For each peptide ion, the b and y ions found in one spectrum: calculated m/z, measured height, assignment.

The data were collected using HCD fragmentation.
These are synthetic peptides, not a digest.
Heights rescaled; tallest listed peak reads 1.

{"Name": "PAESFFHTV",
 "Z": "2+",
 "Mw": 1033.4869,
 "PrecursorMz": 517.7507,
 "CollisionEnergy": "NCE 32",
 "mass": [169.097, 110.071, 937.441, 356.193, 298.140, 866.404, 408.687, 219.134, 737.362, 679.309, 459.211, 532.240, 385.172, 503.261, 650.330, 816.367, 118.086],
 "i": [1.00, 0.92, 0.67, 0.52, 0.41, 0.41, 0.32, 0.30, 0.28, 0.24, 0.16, 0.16, 0.13, 0.13, 0.08, 0.08, 0.04],
 "ann": ["b2", "Imm-H", "y8", "y3", "b3", "y7", "b7²⁺", "y2", "y6", "b6", "b8²⁺", "b5", "b4", "y4", "y5", "b7", "y1"]}

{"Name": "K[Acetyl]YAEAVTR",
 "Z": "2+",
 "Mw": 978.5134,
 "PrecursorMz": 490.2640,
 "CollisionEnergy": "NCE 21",
 "mass": [646.352, 334.176, 575.315, 405.213, 809.415, 446.272, 276.167, 534.256, 375.235, 704.361, 605.293, 175.119],
 "i": [1.00, 0.40, 0.24, 0.17, 0.16, 0.15, 0.09, 0.07, 0.06, 0.05, 0.04, 0.02],
 "ann": ["y6", "b2", "y5", "b3", "y7", "y4", "y2", "b4", "y3", "b6", "b5", "y1"]}

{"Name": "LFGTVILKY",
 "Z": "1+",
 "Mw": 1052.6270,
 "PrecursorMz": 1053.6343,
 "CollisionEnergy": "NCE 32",
 "mass": [518.297, 419.229, 310.176, 261.160, 631.381, 318.181, 423.260, 536.344, 744.465, 940.550],
 "i": [1.00, 0.65, 0.55, 0.44, 0.39, 0.25, 0.25, 0.19, 0.08, 0.08],
 "ann": ["b5", "b4", "y2", "b2", "b6", "b3", "y3", "y4", "b7", "y8"]}

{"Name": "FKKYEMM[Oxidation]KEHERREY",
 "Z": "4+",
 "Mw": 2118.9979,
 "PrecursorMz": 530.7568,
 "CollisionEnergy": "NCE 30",
 "mass": [615.619, 616.296, 658.317, 572.920, 276.171, 475.552, 509.739, 573.786, 312.167, 445.217, 858.877],
 "i": [1.00, 0.43, 0.29, 0.14, 0.10, 0.10, 0.10, 0.10, 0.05, 0.05, 0.05],
 "ann": ["y13³⁺", "b9²⁺", "y14³⁺", "y12³⁺", "b2", "y10³⁺", "y7²⁺", "y8²⁺", "y4²⁺", "y6²⁺", "y12²⁺"]}

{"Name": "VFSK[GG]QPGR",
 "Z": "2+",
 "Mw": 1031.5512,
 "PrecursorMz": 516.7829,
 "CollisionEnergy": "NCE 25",
 "mass": [786.422, 329.193, 393.714, 467.249, 247.144, 457.252, 704.373, 699.390, 933.490, 576.314, 334.176, 350.198, 175.119, 232.140],
 "i": [1.00, 0.50, 0.46, 0.46, 0.32, 0.24, 0.20, 0.16, 0.11, 0.06, 0.05, 0.05, 0.03, 0.02],
 "ann": ["y6", "y3", "y6²⁺", "y7²⁺", "b2", "y4", "b5", "y5", "y7", "b4", "b3", "y5²⁺", "y1", "y2"]}

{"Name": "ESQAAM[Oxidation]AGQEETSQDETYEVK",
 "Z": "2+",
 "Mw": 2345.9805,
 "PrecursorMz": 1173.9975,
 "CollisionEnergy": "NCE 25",
 "mass": [1642.708, 1713.745, 1199.543, 1457.628, 1098.495, 1328.585, 705.287, 634.250, 966.412, 375.224, 1065.960, 246.181, 883.404, 1001.931, 930.894, 639.335, 538.287, 487.215, 1860.780, 890.367, 1019.410, 768.377, 416.178, 1148.452, 1011.463, 1585.686, 762.309, 147.113, 1249.500, 345.140, 1931.818, 1464.591, 1109.476],
 "i": [1.00, 0.72, 0.66, 0.65, 0.64, 0.57, 0.47, 0.43, 0.41, 0.39, 0.38, 0.37, 0.36, 0.36, 0.34, 0.33, 0.30, 0.29, 0.29, 0.25, 0.24, 0.23, 0.21, 0.21, 0.20, 0.20, 0.17, 0.13, 0.13, 0.12, 0.12, 0.05, 0.04],
 "ann": ["y14", "y15", "y10", "y12", "y9", "y11", "b7", "b6", "y17²⁺", "y3", "y19²⁺", "y2", "y7", "y18²⁺", "y16²⁺", "y5", "y4", "b5", "y16", "b9", "b10", "y6", "b4", "b11", "y8", "y13", "b8", "y1", "b12", "b3", "y17", "b14", "y20²⁺"]}

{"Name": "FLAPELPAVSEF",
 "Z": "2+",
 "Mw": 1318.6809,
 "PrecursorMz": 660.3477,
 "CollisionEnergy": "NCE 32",
 "mass": [166.086, 671.376, 261.160, 649.319, 839.466, 558.292, 332.197, 382.161, 295.129, 938.535, 429.250, 768.429, 481.229, 762.403, 988.499, 552.266, 1025.567],
 "i": [1.00, 0.74, 0.71, 0.65, 0.42, 0.25, 0.22, 0.15, 0.10, 0.10, 0.08, 0.07, 0.06, 0.06, 0.06, 0.02, 0.02],
 "ann": ["y1", "b6", "b2", "y6", "b8", "b5", "b3", "y3", "y2", "b9", "b4", "b7", "y4", "y7", "y9", "y5", "b10"]}

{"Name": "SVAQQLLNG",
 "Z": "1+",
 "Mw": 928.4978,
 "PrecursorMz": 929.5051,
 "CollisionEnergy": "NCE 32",
 "mass": [514.262, 627.346, 187.108, 386.203, 258.145, 190.082, 416.250, 740.430, 303.166],
 "i": [1.00, 0.82, 0.75, 0.70, 0.49, 0.17, 0.10, 0.10, 0.09],
 "ann": ["b5", "b6", "b2", "b4", "b3", "y2", "y4", "b7", "y3"]}

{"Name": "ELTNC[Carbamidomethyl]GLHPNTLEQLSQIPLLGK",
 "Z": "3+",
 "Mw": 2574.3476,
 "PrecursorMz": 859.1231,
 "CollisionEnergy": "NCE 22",
 "mass": [855.530, 527.355, 204.134, 860.920, 804.378, 640.439, 968.614, 768.498, 904.436, 740.348, 1167.118, 1025.007, 1096.672, 925.420, 147.113, 1225.715, 458.225, 548.840],
 "i": [1.00, 0.84, 0.55, 0.31, 0.28, 0.27, 0.27, 0.25, 0.23, 0.22, 0.20, 0.10, 0.10, 0.09, 0.08, 0.08, 0.05, 0.05],
 "ann": ["y8", "y5", "y2", "b15²⁺", "b14²⁺", "y6", "y9", "y7", "b16²⁺", "b13²⁺", "y21²⁺", "b18²⁺", "y10", "b8", "y1", "y11", "b4", "y10²⁺"]}

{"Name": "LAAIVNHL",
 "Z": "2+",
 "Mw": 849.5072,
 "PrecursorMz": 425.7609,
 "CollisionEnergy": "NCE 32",
 "mass": [185.128, 269.161, 482.272, 383.204, 666.393, 737.430, 256.166, 595.356, 132.102, 719.420, 298.182, 369.250],
 "i": [1.00, 0.79, 0.53, 0.50, 0.49, 0.32, 0.31, 0.23, 0.14, 0.03, 0.02, 0.02],
 "ann": ["b2", "y2", "y4", "y3", "y6", "y7", "b3", "y5", "y1", "b7", "y5²⁺", "b4"]}